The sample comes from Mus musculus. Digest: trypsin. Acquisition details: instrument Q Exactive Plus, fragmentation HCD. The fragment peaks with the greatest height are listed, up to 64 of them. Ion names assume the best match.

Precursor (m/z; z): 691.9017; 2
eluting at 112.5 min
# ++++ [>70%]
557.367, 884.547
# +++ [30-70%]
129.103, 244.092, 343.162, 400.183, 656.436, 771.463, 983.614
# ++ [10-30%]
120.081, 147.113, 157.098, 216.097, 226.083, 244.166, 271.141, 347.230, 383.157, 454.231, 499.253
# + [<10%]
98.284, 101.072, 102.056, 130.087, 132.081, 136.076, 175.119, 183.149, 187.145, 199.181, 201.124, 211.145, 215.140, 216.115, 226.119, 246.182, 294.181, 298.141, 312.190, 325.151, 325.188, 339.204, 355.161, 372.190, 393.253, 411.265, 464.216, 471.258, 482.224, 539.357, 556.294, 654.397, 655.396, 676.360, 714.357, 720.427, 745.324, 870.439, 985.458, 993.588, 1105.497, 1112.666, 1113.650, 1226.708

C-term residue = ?
Lysine [K].

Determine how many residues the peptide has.
Length: 13 residues.

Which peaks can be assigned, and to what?
y1 +K = 147.11; y2 +V = 246.18; y3 +T = 347.23; y5 +PL = 557.37; y6 +V = 656.44; y7 +D = 771.46; y8 +L = 884.55; y9 +V = 983.61; y10 +E = 1112.67; y11 +N = 1226.71; b2 +GV = 157.10; b3 +N = 271.14; b4 +E = 400.18; b5 +V = 499.25; y1-NH3 = 130.09; y5-H2O = 539.36; b4-NH3 = 383.16; b5-NH3 = 482.22; a2 = 129.10; a4 = 372.19; a5 = 471.26; int PL-CO = 183.15; int LT-CO = 187.15; int TV = 201.12; int PL = 211.15; int LT = 215.14; int NE-CO = 216.10; int NE-H2O = 226.08; int NE = 244.09; int PLT-H2O = 294.18; int PLT = 312.19; int VNE-H2O = 325.15; int VNE = 343.16; E immonium = 102.06

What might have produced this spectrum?
GVNEVLDVPLTVK
Certainty: 99%

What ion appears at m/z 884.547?
m/z: 884.547 | Ion: y8 | Description: the last 8 residues (LDVPLTVK), charge 1+